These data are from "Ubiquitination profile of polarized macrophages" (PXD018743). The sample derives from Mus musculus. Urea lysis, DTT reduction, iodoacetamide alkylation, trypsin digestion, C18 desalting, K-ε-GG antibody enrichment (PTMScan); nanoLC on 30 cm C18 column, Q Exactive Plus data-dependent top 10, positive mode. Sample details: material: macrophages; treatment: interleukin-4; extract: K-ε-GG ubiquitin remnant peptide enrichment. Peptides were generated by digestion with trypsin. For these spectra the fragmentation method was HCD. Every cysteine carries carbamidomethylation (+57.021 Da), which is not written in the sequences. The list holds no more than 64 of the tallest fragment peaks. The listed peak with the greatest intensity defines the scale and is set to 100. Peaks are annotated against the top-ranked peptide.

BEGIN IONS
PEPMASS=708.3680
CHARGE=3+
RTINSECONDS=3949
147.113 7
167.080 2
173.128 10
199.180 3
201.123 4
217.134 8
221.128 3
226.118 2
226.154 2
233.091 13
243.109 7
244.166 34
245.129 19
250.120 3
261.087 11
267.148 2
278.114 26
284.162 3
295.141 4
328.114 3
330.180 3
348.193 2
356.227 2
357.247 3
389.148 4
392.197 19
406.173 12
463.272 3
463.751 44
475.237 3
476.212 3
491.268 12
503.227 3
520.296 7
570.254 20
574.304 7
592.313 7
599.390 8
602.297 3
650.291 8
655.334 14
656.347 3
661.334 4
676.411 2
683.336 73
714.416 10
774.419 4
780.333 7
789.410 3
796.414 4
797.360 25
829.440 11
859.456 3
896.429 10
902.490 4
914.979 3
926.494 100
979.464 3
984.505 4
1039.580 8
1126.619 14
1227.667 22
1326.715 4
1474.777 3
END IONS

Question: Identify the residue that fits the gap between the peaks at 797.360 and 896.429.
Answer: The interval measures 99.069 and matches valine (V), residue mass 99.068.

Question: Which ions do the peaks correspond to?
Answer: 926.494 (y7), 683.336 (internal PDDK[GG]I), 463.751 (y7^2+), 244.166 (y2), 278.114 (b2), 797.360 (b6), 1227.667 (y10), 570.254 (internal PDDK[GG]), 392.197 (internal PFF), 245.129 (internal PF), 1126.619 (y9), 406.173 (b3), 491.268 (internal PFFV), 261.087 (b2-NH3), 829.440 (y6), 714.416 (y5), 896.429 (b7), 173.128 (internal VT-CO), 650.291 (b5), 599.390 (y4), 1039.580 (y8), 217.134 (internal PF-CO), 520.296 (y8^2+), 592.313 (internal PFFVT), 780.333 (b6-NH3), 147.113 (y1), 243.109 (internal NQ), 389.148 (b3-NH3), 1326.715 (y11), 201.123 (internal VT), 250.120 (a2), 357.247 (y3), 979.464 (b8-H2O), 859.456 (y14^2+), 328.114 (internal PDD), 503.227 (b4), 914.979 (y15-NH3^2+), 330.180 (internal FVT-H2O), 226.154 (y2-H2O), 226.118 (internal QP), 356.227 (internal K[GG]I), 348.193 (internal FVT)

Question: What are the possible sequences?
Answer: YNQPFFVTSLPDDK[GG]IPK [99%]

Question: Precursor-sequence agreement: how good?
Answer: Theoretical m/z 708.3651; mass error +4.1 ppm.

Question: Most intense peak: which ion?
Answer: Ion: y7. m/z: 926.494. Corresponds to the last 7 residues (PDDKIPK), charge 1+.